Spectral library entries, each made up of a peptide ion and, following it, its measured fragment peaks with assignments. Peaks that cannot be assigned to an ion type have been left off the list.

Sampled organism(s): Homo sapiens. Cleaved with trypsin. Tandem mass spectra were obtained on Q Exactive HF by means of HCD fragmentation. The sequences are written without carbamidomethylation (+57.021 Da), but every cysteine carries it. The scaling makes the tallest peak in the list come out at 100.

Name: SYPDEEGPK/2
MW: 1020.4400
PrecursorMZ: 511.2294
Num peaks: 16
129.102 31 y_1-H2O
130.086 9 y_1-NH3
136.076 24 Y immonium
147.113 13 y_1
213.086 6 int PD
223.107 100 a_2
244.165 5 y_2
251.102 8 b_2
301.187 15 y_3
386.179 72 y_7²⁺
412.217 5 y_4-H2O
430.228 6 y_4
471.173 4 int PDEE
559.272 12 y_5
674.299 23 y_6
771.352 78 y_7
Confidence in the match: firm

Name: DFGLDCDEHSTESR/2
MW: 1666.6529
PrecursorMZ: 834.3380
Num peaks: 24
120.081 10 F immonium
175.119 33 y_1
235.108 64 a_2
262.151 52 y_2
263.103 41 b_2
320.124 100 b_3
391.194 11 y_3
433.207 10 b_4
492.242 21 y_4
548.238 8 b_5
560.719 24 y_9²⁺
579.274 53 y_5
618.233 31 y_10²⁺
674.776 15 y_11²⁺
694.284 9 y_12-H2O²⁺
703.286 48 y_12²⁺
716.333 40 y_6
776.821 33 y_13²⁺
825.325 17 prec-H2O²⁺
845.377 31 y_7
960.401 27 y_8
1120.433 36 y_9
1235.460 62 y_10
1405.571 21 y_12
Confidence in the match: firm

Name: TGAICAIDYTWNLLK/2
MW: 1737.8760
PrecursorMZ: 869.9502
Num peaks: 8
129.102 82 y_1-H2O
136.076 61 Y immonium
147.113 58 y_1
159.076 40 b_2
230.113 100 b_3
1052.540 56 y_8
1236.657 34 y_10
1396.701 45 y_11
Confidence in the match: firm

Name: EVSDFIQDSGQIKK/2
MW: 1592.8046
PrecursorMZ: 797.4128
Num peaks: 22
120.081 18 F immonium
129.102 33 y_1-H2O
130.086 9 y_1-NH3
147.113 17 y_1
201.123 46 a_2
211.108 17 b_2-H2O
229.118 15 b_2
275.207 11 y_2
350.133 13 int SDF
413.167 22 b_4-H2O
560.234 9 b_5-H2O
642.394 100 y_6-H2O
660.405 18 y_6
683.346 11 y_12²⁺
775.435 20 y_7
788.413 10 prec-H2O²⁺
788.901 11 prec-NH3²⁺
886.467 19 y_8-NH3
903.493 33 y_8
1016.578 25 y_9
1163.647 11 y_10
1365.705 18 y_12
Confidence in the match: firm

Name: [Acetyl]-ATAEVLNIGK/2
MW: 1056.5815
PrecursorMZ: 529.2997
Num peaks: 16
129.102 100 y_1-H2O
130.086 37 y_1-NH3
147.113 54 y_1
197.091 31 b_2-H2O
204.134 31 y_2
215.103 21 b_2
268.128 43 b_3-H2O
286.138 27 b_3
302.137 15 int TAE
317.220 19 y_3
415.182 28 b_4
431.261 26 y_4
544.346 32 y_5
643.415 30 y_6
772.462 42 y_7
843.503 14 y_8
Confidence in the match: firm